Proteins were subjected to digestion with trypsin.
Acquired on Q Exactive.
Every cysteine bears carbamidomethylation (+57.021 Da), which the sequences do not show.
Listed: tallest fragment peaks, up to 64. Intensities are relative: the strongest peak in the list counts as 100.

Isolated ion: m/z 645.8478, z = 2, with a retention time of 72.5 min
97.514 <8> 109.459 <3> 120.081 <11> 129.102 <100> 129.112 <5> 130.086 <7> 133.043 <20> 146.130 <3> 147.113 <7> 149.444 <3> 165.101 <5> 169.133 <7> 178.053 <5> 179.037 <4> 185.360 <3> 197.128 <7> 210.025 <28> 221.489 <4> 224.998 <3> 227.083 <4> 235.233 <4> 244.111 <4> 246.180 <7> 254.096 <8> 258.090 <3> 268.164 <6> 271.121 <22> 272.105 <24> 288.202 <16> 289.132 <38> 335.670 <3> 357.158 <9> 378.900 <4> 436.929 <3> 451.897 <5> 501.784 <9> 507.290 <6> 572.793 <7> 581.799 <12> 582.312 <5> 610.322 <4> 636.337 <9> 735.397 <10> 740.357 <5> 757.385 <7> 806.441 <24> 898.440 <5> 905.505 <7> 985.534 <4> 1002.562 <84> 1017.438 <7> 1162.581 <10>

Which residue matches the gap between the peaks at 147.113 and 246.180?
The gap amounts to 99.067; the matching residue is valine (V) at residue mass 99.068.

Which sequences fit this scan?
KCPVAVENFVK
Confidence: very strong, 99%

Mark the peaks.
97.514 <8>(n/a) 109.459 <3>(n/a) 120.081 <11>(imm F) 129.102 <100>(y1-H2O) 129.112 <5>(n/a) 130.086 <7>(y1-NH3) 133.043 <20>(imm C(cam)) 146.130 <3>(n/a) 147.113 <7>(y1) 149.444 <3>(n/a) 165.101 <5>(n/a) 169.133 <7>(int. PV-CO) 178.053 <5>(n/a) 179.037 <4>(n/a) 185.360 <3>(n/a) 197.128 <7>(int. PV) 210.025 <28>(n/a) 221.489 <4>(n/a) 224.998 <3>(n/a) 227.083 <4>(n/a) 235.233 <4>(n/a) 244.111 <4>(n/a) 246.180 <7>(y2) 254.096 <8>(n/a) 258.090 <3>(int. CP) 268.164 <6>(int. PVA) 271.121 <22>(b2-H2O) 272.105 <24>(b2-NH3) 288.202 <16>(n/a) 289.132 <38>(b2) 335.670 <3>(n/a) 357.158 <9>(int. CPV) 378.900 <4>(n/a) 436.929 <3>(n/a) 451.897 <5>(n/a) 501.784 <9>(y9²⁺) 507.290 <6>(y4) 572.793 <7>(b10²⁺) 581.799 <12>(y10²⁺) 582.312 <5>(n/a) 610.322 <4>(int. PVAVEN) 636.337 <9>(y5) 735.397 <10>(y6) 740.357 <5>(n/a) 757.385 <7>(n/a) 806.441 <24>(y7) 898.440 <5>(b8) 905.505 <7>(y8) 985.534 <4>(y9-NH3) 1002.562 <84>(y9) 1017.438 <7>(n/a) 1162.581 <10>(y10)

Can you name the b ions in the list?
b2, b8 and b10.

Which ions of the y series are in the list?
y1, y2, y4, y5, y6, y7, y8, y9 and y10.